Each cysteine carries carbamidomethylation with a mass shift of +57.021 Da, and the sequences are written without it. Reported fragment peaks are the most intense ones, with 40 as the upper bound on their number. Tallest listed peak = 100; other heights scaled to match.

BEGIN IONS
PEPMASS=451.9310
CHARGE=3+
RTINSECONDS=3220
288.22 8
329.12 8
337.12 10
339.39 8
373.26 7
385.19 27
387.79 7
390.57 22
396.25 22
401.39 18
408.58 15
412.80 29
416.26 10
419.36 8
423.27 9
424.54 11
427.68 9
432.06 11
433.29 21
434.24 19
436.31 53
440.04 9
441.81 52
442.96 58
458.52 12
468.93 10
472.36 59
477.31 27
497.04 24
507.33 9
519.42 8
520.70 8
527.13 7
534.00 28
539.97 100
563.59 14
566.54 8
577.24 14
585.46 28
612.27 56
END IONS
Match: RLAPGNCLAILR [99%]
Explained intensity: 31%
Backbone bonds with an ion: 6 of 11
Measured neutral mass: 1352.771 Da
Fragment ions:
288.22  y2
401.39  y3
472.36  y4
585.46  y5
373.26  y6++
507.33  y9++
385.19  b7++
441.81  b8++
534.00  b10++
477.31  b9++ or b5-H2O

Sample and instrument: Organism: Mus musculus. Conditions of this sample: strain: C57BL/6J; material: soleus muscle; treatment: hypergravity. Peptides were generated by digestion with trypsin. The peptides were measured on LTQ Orbitrap Elite. Fragment m/z values are accurate only to about 0.5.